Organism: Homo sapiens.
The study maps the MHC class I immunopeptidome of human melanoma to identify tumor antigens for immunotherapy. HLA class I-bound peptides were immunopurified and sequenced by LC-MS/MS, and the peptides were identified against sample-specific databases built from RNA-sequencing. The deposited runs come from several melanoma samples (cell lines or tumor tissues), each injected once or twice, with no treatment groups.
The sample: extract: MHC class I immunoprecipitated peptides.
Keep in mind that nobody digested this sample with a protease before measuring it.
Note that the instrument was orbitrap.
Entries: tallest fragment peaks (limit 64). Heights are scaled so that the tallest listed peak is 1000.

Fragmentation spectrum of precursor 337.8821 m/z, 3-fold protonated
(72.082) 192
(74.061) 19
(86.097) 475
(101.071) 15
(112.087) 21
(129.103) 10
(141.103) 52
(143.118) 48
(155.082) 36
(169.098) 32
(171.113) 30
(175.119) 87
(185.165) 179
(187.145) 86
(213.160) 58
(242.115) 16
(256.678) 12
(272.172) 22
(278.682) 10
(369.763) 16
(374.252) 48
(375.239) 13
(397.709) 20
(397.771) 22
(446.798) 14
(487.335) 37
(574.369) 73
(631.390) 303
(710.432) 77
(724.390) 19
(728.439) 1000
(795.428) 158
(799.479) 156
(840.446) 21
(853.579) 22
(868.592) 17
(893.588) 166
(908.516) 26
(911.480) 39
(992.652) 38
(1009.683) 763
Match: LVAPGLSARK
Match probability: 98%
Monoisotopic mass: 1010.6237 Da | Intensity explained: 63% | Cleavages seen: 6 of 9 | Protein: Avidin (AVD, P02701) | Residues: 18-27 | Protein's organism: Gallus gallus
Interpreted peaks: 74.06 = y1(2+); 374.25 = y3; 574.37 = y5; 631.39 = y6; 728.44 = y7; 799.48 = y8; 213.16 = b2; 129.10 = y1-H2O; 278.68 = y5-H2O(2+); 710.43 = y7-H2O; 185.17 = a2; 141.10 = internal-AP-CO; 143.12 = internal-VA-CO; 155.08 = internal-PG; 169.10 = internal-AP; 171.11 = internal-VA; 72.08 = immonium V; 86.10 = immonium L/I; 112.09 = immonium R-NH3